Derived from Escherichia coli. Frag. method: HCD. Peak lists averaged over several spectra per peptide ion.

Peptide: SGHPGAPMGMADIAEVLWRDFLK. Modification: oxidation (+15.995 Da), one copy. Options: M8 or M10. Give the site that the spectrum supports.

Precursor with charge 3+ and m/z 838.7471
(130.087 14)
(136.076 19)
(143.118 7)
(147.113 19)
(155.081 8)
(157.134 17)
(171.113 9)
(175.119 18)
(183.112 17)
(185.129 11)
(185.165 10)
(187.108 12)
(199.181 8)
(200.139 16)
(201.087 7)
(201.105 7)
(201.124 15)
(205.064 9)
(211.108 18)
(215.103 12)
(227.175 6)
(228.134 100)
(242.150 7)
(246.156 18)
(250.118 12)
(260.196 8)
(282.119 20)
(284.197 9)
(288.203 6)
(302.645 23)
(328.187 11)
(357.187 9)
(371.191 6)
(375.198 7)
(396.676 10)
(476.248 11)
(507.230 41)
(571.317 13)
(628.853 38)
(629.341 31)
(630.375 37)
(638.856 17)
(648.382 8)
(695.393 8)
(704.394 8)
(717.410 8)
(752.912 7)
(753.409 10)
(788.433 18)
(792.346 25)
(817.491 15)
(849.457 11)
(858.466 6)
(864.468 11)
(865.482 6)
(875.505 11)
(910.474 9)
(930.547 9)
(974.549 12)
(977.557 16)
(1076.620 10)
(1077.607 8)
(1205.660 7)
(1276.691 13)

Modification at M10 explains b9^2+ at 396.676 and b9 at 792.346; modification at M8 does not. The location is M10: SGHPGAPMGM[Oxidation]ADIAEVLWRDFLK.

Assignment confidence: 90%
Not ruled out: SGHPGAPM[Oxidation]GMADIAEVLWRDFLK [10%]
Assigned peaks (top candidate):
y1	147.113
y2	260.196
y6	864.468
y7	977.557
y8	1076.620
y9	1205.660
y10	1276.691
y10^2+	638.856
y11^2+	695.393
y12^2+	752.912
y13^2+	788.433
b3	282.119
b6	507.230
b7^2+	302.645
b9	792.346
b9^2+	396.676
y1-NH3	130.087
internal ADIA	371.191
y12^2+ 13C	753.409
y6 13C	865.482
y8 13C	1077.607